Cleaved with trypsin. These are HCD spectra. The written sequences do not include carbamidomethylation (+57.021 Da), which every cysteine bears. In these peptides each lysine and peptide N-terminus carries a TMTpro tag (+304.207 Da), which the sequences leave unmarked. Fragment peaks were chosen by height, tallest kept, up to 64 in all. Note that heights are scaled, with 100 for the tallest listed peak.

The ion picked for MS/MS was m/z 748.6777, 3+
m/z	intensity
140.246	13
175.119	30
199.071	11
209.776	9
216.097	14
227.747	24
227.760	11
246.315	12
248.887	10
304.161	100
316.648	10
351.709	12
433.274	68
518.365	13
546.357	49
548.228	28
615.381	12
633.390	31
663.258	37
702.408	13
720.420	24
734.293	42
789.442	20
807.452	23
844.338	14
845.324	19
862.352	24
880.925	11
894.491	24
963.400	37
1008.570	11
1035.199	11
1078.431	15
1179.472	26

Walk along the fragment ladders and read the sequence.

The precursor appears at m/z 748.6777 with charge 3+; its neutral mass is 2243.011 Da.

y ladder from the C-terminus, baseline water + proton = 19.018:
y1 175.119: +156.101 = R
y2 304.161: +129.042 = E
y4 548.228: +244.067 = maybe D + E; order not shown
y5 663.258: +115.030 = D
y6 734.293: +71.035 = A
y7 862.352: +128.059 = Q
y8 963.400: +101.048 = T
y9 1078.431: +115.031 = D
y10 1179.472: +101.041 = T
From the final y ion to the full peptide (MH+): 1064.55 = a stretch that the mass alone does not identify

b ions, from the N-terminus, starting at a proton (1.007):
b1 433.274: +432.267 = Q with the terminal +304.21
b2 546.357: +113.083 = L/I
b3 633.390: +87.033 = S
b4 720.420: +87.030 = S
b5 807.452: +87.032 = S
b6 894.491: +87.039 = S

Joining the ladders at b 894.491 and y 1179.472: 171.06 = maybe G + N; order not shown

Result: QLSSSS<171.06>TDTQAD<244.067>ER, incomplete where a mass is shown. L stands for leucine or isoleucine, which have the same mass.

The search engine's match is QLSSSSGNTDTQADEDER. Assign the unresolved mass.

171.06 Da is GN, whose residues add up to 171.064.
244.067 Da is ED, whose residues add up to 244.070.
Calculated mass 2243.011 Da; observed 2243.011 Da.

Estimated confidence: very high
Fragment assignments:
- 304.16: y2
- 433.27: b1
- 546.36: b2
- 734.29: y6
- 963.40: y8
- 663.26: y5
- 633.39: b3
- 175.12: y1
- 548.23: y4
- 1179.47: y10
- 720.42: b4
- 894.49: b6
- 862.35: y7
- 807.45: b5
- 789.44: b5-H2O
- 845.32: y7-NH3
- 1078.43: y9
- 844.34: y7-H2O
- 216.10: internal NT
- 702.41: b4-H2O
- 518.37: a2
- 615.38: b3-H2O